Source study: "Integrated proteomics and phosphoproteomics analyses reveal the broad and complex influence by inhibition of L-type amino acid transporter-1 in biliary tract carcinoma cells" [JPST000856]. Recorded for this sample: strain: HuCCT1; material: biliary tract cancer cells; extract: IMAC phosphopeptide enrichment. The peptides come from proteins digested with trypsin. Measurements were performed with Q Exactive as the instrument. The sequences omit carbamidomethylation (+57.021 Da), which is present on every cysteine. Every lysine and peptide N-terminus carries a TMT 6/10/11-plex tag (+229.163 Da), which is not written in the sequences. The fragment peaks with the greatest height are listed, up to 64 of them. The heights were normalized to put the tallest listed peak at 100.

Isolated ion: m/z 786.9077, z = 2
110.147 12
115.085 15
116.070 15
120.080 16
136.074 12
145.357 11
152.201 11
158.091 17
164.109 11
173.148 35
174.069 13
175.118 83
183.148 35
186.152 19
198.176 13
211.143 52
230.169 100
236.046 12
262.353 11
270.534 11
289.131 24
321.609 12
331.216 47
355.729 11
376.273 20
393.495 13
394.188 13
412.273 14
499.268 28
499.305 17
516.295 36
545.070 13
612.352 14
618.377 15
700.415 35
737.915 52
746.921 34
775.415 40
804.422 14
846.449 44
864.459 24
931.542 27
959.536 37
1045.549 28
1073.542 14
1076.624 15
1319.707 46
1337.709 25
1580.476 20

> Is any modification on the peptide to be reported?
Yes, it is modified: phosphorylation on S3.

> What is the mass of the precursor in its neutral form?
M = (m/z − 1.00728) × 2 = 1571.801 Da.

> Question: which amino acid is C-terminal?
Arginine, R.

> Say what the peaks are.
230.169 whole tag; 175.118 y1; 211.143 internal LP; 737.915 precursor-98^2+; 331.216 b1; 846.449 b6-98; 775.415 b5-98; 959.536 b7-98; 516.295 y4; 700.415 y6; 183.148 internal LP-28; 499.268 y4-17; 1045.549 y9-98; 289.131 y2-17; 158.091 y1-17; 499.305 b3-98; 120.080 imm. F; 612.352 y5-17; 412.273 b2-18

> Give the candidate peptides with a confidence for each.
1. TVS(+79.97)FEALPIMR [0.99]

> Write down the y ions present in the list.
y1, y4 and y6.

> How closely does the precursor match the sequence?
Calculated m/z 786.9066 implies an error of +1.5 ppm.